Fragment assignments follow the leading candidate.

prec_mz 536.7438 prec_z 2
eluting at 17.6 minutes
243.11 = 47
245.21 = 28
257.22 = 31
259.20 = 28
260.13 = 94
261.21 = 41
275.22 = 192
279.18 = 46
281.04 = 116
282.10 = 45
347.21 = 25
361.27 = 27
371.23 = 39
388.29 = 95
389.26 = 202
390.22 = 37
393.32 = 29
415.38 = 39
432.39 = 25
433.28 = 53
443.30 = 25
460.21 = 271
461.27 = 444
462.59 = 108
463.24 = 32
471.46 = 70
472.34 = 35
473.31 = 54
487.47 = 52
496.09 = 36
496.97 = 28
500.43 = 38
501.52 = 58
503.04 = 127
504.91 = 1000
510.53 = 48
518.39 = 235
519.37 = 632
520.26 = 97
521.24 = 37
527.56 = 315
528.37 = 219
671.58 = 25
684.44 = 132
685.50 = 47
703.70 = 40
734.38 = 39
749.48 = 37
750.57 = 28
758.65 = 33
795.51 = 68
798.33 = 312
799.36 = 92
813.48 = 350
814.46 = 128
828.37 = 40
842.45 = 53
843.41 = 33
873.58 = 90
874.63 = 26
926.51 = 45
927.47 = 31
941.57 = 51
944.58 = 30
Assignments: {"b2-NH3": 243.11, "y2-H2O": 257.22, "b2": 260.13, "y2": 275.22, "a3": 361.27, "b3-H2O": 371.23, "b3": 389.26, "b4-H2O": 518.39, "precursor-H2O²⁺": 527.56, "y5": 684.44, "y5+i": 685.50, "y6-H2O": 795.51, "b6": 798.33, "b6+i": 799.36, "y6": 813.48, "y6+i": 814.46, "b7": 926.51, "b7+i": 927.47, "y7": 941.57}
Sequence: MQEFM[+15.9949]DKK (confident)
Mods: oxidation on M5
Mass error: +0.1 ppm
Cleavages seen: 5 of 7

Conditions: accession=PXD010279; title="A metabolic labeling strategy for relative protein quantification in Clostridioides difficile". This sample is of Clostridioides difficile 630 origin. The sample: strain: 630Δerm; material: cells; extract: cytosolic protein fraction; medium: brain heart infusion (BHI) complex medium; time: late exponential phase; internal standard: 15N-labelled cells grown on 15N-CDCM. Protease: trypsin. How were the spectra acquired? On LTQ Orbitrap Velos, using CID. Low-resolution MS/MS; allow 0.5 m/z on fragment masses.